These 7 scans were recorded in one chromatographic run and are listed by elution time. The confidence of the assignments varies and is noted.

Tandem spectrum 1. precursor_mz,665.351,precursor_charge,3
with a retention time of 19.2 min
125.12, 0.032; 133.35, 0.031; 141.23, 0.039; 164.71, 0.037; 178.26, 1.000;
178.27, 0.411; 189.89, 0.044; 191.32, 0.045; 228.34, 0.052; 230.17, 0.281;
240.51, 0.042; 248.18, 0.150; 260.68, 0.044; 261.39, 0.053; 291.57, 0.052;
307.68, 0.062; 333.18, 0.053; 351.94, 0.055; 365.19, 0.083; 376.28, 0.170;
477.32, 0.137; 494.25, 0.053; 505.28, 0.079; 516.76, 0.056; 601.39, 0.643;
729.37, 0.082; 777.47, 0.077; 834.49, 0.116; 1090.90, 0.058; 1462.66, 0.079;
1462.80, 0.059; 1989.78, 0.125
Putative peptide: (tmt)-TSSHSSQSQGGGSVTK(tmt) selected as M+1
Probability correct: 90%
PTMs: a TMT 6/10/11-plex tag on the N-terminus and a TMT 6/10/11-plex tag on K16; Elemental formula: C75[13C]8H139N23[15N]2O31; Cleavages seen: 6 of 15; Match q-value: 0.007; Observed mass: 1993.031 Da (M+1 peak)
Ion assignments:
whole tag 230.17
y1 376.28
y2 477.32
y7 834.49
b5++ 365.19
b5 729.37
b3 505.28
y6 777.47

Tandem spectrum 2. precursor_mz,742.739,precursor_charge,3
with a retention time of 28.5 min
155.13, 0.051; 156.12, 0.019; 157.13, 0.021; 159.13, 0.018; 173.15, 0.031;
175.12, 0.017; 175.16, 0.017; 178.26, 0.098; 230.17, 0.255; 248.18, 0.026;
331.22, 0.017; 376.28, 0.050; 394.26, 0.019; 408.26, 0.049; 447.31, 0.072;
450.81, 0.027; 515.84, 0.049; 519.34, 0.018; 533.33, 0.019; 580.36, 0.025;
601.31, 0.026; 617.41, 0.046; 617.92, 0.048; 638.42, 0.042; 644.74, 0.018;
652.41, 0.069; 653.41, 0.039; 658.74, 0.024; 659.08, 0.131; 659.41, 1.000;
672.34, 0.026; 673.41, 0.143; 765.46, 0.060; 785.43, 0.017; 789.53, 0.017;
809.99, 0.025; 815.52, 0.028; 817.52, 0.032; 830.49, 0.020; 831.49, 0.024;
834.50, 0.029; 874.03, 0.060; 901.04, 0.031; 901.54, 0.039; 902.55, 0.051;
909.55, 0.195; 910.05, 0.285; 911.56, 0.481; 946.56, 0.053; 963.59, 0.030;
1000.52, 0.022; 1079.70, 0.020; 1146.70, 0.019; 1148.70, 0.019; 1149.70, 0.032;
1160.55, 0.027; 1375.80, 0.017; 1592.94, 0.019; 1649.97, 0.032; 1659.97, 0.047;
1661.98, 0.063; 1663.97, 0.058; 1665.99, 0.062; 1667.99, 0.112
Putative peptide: (tmt)-K(tmt)NNIHC(cam)NTIAPNAGSR selected as M+1
Probability correct: 90%
PTMs: a TMT 6/10/11-plex tag on the N-terminus, a TMT 6/10/11-plex tag on K1 and carbamidomethylation on C6; Elemental formula: C87[13C]8H159N29[15N]2O28S; Cleavages seen: 7 of 15; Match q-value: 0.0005; Observed mass: 2225.195 Da (M+1 peak)
Ion assignments:
whole tag 230.17
b3++ 408.26
b3 815.52
y11 1160.55
y6 601.31
y7 672.34
y10 1000.52
b5++ 533.33
y1 175.12
y8 785.43

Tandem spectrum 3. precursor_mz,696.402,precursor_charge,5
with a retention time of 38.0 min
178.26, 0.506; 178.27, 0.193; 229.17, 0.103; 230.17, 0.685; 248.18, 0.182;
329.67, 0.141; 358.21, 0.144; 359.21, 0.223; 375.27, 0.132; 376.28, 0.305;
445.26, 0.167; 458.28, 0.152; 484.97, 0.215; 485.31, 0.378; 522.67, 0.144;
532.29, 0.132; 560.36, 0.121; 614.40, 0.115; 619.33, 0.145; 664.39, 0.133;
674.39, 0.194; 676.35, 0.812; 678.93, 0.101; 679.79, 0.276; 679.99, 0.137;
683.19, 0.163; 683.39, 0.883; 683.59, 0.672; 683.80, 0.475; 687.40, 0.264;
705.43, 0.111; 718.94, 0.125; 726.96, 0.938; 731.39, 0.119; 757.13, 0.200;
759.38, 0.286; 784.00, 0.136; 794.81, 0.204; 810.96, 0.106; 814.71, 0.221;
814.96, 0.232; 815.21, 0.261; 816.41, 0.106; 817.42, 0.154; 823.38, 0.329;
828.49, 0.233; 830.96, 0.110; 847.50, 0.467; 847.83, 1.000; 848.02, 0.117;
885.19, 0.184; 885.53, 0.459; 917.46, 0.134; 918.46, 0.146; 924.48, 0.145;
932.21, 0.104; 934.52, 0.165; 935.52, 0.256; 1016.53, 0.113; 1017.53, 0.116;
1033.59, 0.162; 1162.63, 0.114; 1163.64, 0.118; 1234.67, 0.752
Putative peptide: (tmt)-SQSSGM(ox)LGTNSK(tmt)EELPQGK(tmt)PRPSK(tmt) selected as M+2
Probability correct: 85%
Lower-ranked matches: (tmt)-SQSSGM(ox)LGTN(deam)SK(tmt)EELPQGK(tmt)PRPSK(tmt) selected as M+1 - 5%
PTMs: a TMT 6/10/11-plex tag on the N-terminus, oxidation on M6, a TMT 6/10/11-plex tag on K12, a TMT 6/10/11-plex tag on K19 and a TMT 6/10/11-plex tag on K24; Elemental formula: C137[13C]16H259N37[15N]4O47S; Cleavages seen: 14 of 23; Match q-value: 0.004; Species: Cricetulus griseus; Observed mass: 3476.974 Da (M+2 peak)
Ion assignments, assuming the first:
y17+++ isotope 847.83
y9++ 726.96
p-CH4SO^5 isotope 683.39
b5 676.35
whole tag 230.17
p-CH4SO^5 2nd isotope 683.59
p-CH4SO^5 3rd isotope 683.80
y17+++ 847.50
y18+++ isotope 885.53
y9+++ isotope 485.31
b6 823.38
y1 376.28
b6-CH4SO 759.38
y16+++ 828.49
y9+++ 484.97
y15+++ 794.81
y18+++ 885.19
b2 445.26
p-CH4SO^5 683.19
b7-H2O 918.46
b4 619.33
y10+++ 522.67
b3 532.29
y3 560.36
y11++ 848.02
y7++ 614.40

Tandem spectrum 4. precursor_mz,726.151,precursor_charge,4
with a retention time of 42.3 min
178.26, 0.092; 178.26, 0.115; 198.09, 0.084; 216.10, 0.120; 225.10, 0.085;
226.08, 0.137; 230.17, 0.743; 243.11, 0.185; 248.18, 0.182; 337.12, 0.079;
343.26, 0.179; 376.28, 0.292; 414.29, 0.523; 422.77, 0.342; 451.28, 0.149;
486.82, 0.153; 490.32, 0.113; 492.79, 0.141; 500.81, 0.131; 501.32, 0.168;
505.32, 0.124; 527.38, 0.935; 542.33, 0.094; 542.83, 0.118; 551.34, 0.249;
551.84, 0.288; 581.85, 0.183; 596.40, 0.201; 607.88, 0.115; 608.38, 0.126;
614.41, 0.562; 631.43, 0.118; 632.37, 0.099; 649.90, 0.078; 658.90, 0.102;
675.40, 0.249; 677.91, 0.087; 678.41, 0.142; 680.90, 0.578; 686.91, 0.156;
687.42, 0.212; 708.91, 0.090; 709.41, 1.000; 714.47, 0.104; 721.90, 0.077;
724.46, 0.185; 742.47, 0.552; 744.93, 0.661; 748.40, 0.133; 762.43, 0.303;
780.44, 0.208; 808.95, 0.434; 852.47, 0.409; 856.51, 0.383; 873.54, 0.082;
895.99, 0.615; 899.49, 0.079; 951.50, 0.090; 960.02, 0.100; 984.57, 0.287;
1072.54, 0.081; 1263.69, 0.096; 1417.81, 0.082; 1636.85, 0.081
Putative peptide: (tmt)-K(tmt)AADGVTLTGINQTGDHSGQNK(tmt) selected as M+2
Probability correct: 45%
Lower-ranked matches: (tmt)-K(tmt)AADGVTLTGIN(deam)QTGDHSGQNK(tmt) selected as M+1 - 45%; (tmt)-K(tmt)AADGVTLTGINQ(deam)TGDHSGQNK(tmt) selected as M+1 - 10%
Observed mass: 2900.575 Da (M+2 peak)
Ion assignments, assuming the first:
whole tag 230.17
b4++ 422.77
y5 762.43
y1 376.28
b7++ isotope 551.84
b7++ 551.34
y4 675.40
b10++ isotope 687.42
b6++ isotope 501.32
b10++ 686.91
b5++ 451.28
b10-H2O++ isotope 678.41
b6++ 500.81
b8++ isotope 608.38
b7-H2O++ isotope 542.83
b8++ 607.88
y2 490.32
b7-H2O++ 542.33
b10-H2O++ 677.91
y6 899.49

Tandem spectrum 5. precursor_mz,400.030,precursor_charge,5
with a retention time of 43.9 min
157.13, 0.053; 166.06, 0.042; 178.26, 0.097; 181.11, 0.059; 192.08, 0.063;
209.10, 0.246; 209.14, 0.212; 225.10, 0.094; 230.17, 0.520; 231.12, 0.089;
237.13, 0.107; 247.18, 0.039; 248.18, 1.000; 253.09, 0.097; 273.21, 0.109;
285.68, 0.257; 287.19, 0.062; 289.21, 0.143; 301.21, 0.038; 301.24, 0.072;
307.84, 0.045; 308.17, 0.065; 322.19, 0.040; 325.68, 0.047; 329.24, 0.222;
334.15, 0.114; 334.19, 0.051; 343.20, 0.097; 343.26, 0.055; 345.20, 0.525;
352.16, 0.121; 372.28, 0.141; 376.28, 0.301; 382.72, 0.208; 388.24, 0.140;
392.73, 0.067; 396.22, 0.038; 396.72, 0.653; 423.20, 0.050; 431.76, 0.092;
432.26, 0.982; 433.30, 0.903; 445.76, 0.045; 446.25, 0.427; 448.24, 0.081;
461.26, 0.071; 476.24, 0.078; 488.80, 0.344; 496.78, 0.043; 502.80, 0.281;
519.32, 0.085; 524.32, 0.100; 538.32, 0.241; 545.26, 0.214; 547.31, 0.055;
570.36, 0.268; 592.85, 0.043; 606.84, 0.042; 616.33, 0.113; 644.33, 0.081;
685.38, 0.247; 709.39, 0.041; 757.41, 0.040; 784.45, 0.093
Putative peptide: (tmt)-FPVVTIMGHVDHGK(tmt) selected as M+1
Probability correct: 55%
Observed mass: 1995.114 Da (M+1 peak)
Ion assignments:
y2 433.30
whole tag 230.17
y1 376.28
y3 570.36
y3++ 285.68
y4 685.38
int HVD 352.16
y4++ 343.20
y5 784.45
y6++ 461.26
y5++ 392.73
y4-H2O++ 334.19
y6+++ 307.84

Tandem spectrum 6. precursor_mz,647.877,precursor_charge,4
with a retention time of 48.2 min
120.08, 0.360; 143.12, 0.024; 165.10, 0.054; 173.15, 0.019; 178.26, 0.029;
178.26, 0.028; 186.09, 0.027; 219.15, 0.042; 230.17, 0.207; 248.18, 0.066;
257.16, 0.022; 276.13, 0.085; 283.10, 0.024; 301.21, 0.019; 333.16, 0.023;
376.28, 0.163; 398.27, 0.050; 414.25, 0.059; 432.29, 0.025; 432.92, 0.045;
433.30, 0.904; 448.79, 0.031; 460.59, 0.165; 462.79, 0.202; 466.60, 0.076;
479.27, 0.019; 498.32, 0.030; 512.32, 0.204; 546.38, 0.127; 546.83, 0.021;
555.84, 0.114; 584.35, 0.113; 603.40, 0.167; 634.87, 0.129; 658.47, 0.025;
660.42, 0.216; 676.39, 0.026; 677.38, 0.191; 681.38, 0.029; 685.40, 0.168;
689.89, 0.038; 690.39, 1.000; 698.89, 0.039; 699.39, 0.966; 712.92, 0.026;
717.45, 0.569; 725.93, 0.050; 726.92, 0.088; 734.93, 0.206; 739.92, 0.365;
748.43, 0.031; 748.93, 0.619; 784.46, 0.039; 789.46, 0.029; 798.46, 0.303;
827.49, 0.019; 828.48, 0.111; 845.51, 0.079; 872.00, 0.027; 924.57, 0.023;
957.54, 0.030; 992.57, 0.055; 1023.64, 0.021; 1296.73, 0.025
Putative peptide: (tmt)-AK(tmt)HEVSGETVVFQGGGLGK(tmt) selected as M+1
Probability correct: 99%
PTMs: a TMT 6/10/11-plex tag on the N-terminus, a TMT 6/10/11-plex tag on K2 and a TMT 6/10/11-plex tag on K19; Elemental formula: C107[13C]12H194N27[15N]3O33; Cleavages seen: 18 of 18; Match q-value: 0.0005; Species: Cricetulus griseus; Observed mass: 2587.479 Da (M+1 peak)
Ion assignments:
b9-H2O++ 690.39
b9++ 699.39
y2 433.30
b10++ 748.93
y6 717.45
b10-H2O++ 739.92
F immonium 120.08
b11++ 798.46
y5 660.42
whole tag 230.17
b5++ 512.32
b4++ 462.79
y4 603.40
y1 376.28
y3 546.38
b6++ 555.84
b7++ 584.35
y7-NH3 828.48
int FQ 276.13
y7 845.51
b9+++ 466.60
y8 992.57
b3++ 398.27
b8+++ 432.92
b11-H2O++ 789.46
b12++ 872.00
int QG 186.09
b8 1296.73
b2 658.47
b4 924.57
int FQG 333.16
b5 1023.64
b6-H2O++ 546.83
b1 301.21

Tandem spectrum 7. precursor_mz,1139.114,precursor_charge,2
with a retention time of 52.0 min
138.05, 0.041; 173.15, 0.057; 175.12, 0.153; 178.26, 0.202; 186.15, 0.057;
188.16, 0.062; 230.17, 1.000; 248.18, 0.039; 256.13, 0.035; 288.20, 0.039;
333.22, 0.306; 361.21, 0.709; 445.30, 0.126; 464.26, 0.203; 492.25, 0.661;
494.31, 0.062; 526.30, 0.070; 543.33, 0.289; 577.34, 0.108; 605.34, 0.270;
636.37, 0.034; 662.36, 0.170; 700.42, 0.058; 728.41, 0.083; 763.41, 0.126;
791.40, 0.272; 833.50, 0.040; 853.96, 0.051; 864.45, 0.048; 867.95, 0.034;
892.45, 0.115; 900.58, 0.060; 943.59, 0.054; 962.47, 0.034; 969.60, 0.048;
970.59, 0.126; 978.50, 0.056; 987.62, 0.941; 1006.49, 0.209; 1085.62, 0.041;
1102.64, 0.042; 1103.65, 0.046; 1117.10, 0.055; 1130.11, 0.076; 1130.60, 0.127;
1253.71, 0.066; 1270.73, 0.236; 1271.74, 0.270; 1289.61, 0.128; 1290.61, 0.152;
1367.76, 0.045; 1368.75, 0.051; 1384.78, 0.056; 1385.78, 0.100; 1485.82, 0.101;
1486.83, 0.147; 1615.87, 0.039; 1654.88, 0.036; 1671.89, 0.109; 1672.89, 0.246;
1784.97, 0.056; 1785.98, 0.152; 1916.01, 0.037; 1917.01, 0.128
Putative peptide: (tmt)-MMLGETNPADSK(tmt)PGTIR selected as M+1
Probability correct: 99%
PTMs: a TMT 6/10/11-plex tag on the N-terminus and a TMT 6/10/11-plex tag on K12; Elemental formula: C91[13C]8H168N24[15N]2O30S2; Cleavages seen: 13 of 16; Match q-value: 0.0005; Species: Cricetulus griseus; Observed mass: 2276.213 Da (M+1 peak)
Ion assignments:
whole tag 230.17
y7 987.62
b1 361.21
b2 492.25
a1 333.22
y5 543.33
b5 791.40
y10 isotope 1271.74
b3 605.34
y14 isotope 1672.89
y10 1270.73
b7 1006.49
a2 464.26
b4 662.36
y1 175.12
y15 isotope 1785.98
b10 isotope 1290.61
y12 isotope 1486.83
b10 1289.61
y16 isotope 1917.01
y7-NH3 970.59
int SK(tmt) 445.30
a5 763.41
b6 892.45
y14 1671.89
a3 577.34
y12 1485.82
y11 isotope 1385.78
int PADSK(tmt) 728.41
p-NH3++ 1130.11
y5-NH3 526.30
y10-NH3 1253.71
y6 900.58
y11 1384.78
y15 1784.97
a7 978.50
y11-NH3 isotope 1368.75
y7-H2O 969.60
a6 864.45
y8 isotope 1103.65
y11-NH3 1367.76
y8 1102.64
y8-NH3 1085.62
y2 288.20
y16 1916.01
int PGT 256.13

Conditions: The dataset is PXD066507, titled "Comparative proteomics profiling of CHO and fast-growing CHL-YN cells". Species sampled: Cricetulus griseus. Conditions of this sample: tmt channels: CHO-K1-IgG cells, CHL-YN-IgG cells, lung tissue (triplicates); fraction: 12. Proteins were subjected to digestion with trypsin. Instrument: Orbitrap Fusion Lumos; fragmentation: HCD.